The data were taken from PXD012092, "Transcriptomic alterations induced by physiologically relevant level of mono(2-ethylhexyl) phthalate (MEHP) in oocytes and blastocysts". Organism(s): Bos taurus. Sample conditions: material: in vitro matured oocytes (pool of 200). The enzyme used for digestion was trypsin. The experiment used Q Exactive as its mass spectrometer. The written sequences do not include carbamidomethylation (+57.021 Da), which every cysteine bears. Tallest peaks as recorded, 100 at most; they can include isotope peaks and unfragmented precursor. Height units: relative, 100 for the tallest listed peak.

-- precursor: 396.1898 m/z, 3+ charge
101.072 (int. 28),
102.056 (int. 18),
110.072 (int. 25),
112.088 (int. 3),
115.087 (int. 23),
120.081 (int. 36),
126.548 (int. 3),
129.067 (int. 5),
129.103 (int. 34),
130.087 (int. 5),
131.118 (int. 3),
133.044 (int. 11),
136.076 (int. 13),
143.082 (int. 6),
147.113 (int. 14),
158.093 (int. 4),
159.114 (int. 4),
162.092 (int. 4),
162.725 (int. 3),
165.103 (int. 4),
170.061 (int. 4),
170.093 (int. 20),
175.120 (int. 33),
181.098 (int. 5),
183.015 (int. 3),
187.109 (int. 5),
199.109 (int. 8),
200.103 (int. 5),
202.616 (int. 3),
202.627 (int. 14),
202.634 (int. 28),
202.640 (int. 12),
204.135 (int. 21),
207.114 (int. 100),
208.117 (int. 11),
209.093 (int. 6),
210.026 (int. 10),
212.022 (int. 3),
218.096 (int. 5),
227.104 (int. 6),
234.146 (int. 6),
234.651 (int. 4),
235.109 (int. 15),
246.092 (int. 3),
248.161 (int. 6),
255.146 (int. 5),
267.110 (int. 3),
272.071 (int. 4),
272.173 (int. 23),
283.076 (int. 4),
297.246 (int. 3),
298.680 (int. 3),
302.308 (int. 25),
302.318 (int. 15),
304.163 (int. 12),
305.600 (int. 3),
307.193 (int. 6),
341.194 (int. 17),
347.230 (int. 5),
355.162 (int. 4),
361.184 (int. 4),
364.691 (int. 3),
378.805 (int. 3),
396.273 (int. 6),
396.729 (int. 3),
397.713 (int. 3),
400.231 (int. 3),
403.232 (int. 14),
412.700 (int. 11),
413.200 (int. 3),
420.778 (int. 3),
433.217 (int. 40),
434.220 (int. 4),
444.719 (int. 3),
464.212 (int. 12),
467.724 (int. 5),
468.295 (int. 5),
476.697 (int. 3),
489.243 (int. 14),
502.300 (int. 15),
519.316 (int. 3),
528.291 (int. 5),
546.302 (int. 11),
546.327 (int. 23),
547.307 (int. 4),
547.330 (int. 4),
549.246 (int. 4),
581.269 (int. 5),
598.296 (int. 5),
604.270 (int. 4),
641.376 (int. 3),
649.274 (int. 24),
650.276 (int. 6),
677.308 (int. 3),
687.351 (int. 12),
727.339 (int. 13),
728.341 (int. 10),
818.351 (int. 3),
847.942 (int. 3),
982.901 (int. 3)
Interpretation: SFQPEQEHGK (prob. 99%)
Molecular formula: C51H75N15O18
Precursor error: +5.1 ppm
Backbone bonds with an ion: 7 of 9
Protein: WD repeat-containing protein 18 (WDR18, Q3SZD4)
Species: Bos taurus
Stretches of unproven order: S1-F2, Q6-E7
Marked peaks: 207.114 = a2; 120.081 = imm F; 129.103 = y1-H2O; 101.072 = imm Q; 110.072 = imm H; 204.135 = y2; 102.056 = imm E; 341.194 = y3; 235.109 = b2; 147.113 = y1; 727.339 = y6; 412.700 = y7²⁺; 208.117 = a2 M+1; 728.341 = y6 M+1; 467.724 = y8-H2O²⁺; 598.296 = y5; 187.109 = y2-NH3; 130.087 = y1-NH3; 581.269 = y5-NH3; 355.162 = int QPE; 413.200 = y7²⁺ M+1